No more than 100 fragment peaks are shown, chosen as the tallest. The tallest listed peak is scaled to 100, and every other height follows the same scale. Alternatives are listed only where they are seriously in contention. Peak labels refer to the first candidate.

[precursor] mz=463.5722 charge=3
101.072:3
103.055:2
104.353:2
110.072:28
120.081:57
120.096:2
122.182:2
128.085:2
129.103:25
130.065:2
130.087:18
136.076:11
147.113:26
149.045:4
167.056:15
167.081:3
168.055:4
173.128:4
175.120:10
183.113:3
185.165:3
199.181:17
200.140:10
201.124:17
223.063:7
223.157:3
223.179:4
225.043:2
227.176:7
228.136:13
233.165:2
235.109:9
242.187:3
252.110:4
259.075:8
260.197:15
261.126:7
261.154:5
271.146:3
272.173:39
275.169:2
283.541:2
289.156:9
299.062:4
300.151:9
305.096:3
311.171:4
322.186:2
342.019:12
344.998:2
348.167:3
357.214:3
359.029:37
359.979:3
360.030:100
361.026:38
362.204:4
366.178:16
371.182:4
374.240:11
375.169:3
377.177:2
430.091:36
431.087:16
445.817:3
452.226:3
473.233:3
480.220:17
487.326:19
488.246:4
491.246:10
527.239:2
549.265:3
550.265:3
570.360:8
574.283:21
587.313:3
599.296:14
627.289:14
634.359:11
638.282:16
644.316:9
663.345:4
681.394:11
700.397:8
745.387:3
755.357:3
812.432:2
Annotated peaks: imm. F at 120.081, imm. H at 110.072, y1 at 147.113, y1-H2O at 129.103, y4 at 487.326, y1-NH3 at 130.087, a2 at 201.124, b5 at 480.220, b3 at 366.178, y2 at 260.197, b6 at 627.289, a6 at 599.296, y5 at 634.359, y3 at 374.240, y5-CH4SO at 570.360, internal HGG at 252.110, y3-NH3 at 357.214, a5 at 452.226, b3-H2O at 348.167, y6-NH3 at 745.387, internal M(+15.99)LN at 375.169, imm. Q at 101.072, b7 at 755.357, y2-H2O at 242.187
Best hit: DLHGGFQM(+15.99)LNLK (prob. 0.99)
Modifications: oxidation on M8 | Formula: C61H97N17O18S | Monoisotopic mass: 1387.6918 Da | Residues whose order the peaks leave open: D1-H3

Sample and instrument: Derived from Sordaria macrospora. Recorded for this sample: genotype: wild type; medium: SWG medium. Protease used: trypsin. Which instrument and fragmentation? Q Exactive HF and HCD.